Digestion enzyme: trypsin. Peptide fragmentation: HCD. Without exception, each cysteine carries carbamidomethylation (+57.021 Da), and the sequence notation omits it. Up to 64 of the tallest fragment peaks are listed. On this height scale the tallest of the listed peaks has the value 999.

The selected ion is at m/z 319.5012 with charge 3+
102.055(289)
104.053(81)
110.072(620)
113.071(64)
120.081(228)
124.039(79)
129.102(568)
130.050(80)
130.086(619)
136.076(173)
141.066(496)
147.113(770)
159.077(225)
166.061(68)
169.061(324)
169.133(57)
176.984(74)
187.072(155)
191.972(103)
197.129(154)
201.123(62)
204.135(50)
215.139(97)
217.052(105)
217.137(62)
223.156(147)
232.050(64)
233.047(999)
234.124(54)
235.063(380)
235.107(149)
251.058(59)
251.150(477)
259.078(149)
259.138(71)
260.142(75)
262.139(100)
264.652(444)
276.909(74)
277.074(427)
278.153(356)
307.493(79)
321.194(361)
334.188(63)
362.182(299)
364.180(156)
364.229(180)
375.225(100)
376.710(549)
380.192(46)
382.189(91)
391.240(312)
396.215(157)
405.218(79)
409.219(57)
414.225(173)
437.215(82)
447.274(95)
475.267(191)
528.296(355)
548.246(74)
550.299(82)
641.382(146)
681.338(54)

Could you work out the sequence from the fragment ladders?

With m/z 319.5012 and charge 3+, the precursor has a neutral mass of 955.482 Da.

y series (read from the C-terminus; start 19.018, water plus a proton):
y1 147.113: +128.095 = K
y2 278.153: +131.040 = M
y3 391.240: +113.087 = L/I
y4 528.296: +137.056 = H
y5 641.382: +113.086 = L/I
Spacing between the final y ion and MH+: 315.11 = a mass that would fit E + W

Partial sequence: <gap 315.11>LHLMK. Each L may be isoleucine.

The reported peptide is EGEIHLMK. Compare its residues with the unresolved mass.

- EGE: calculated 315.107, observed 315.11
The whole peptide comes to 955.480 Da, against 955.482 measured.

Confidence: 0.99
Annotated peaks: 147.113 (y(1)), 110.072 (imm(H)), 130.086 (y(1)-NH3), 129.102 (y(1)-H2O), 376.710 (y(6)-H2O++), 251.150 (int(IH)), 264.652 (y(4)++), 321.194 (y(5)++), 278.153 (y(2)), 528.296 (y(4)), 169.061 (b(2)-H2O), 391.240 (y(3)), 362.182 (int(EIH-H2O)), 102.055 (a(1)), 159.077 (a(2)), 414.225 (y(7)++), 187.072 (b(2)), 223.156 (int(IH-CO)), 641.382 (y(5)), 382.189 (int(HLM)), 437.215 (int(GEIH)), 104.053 (imm(M)), 405.218 (y(7)-H2O++), 260.142 (y(2)-H2O), 548.246 (b(5)-H2O), 380.192 (int(EIH))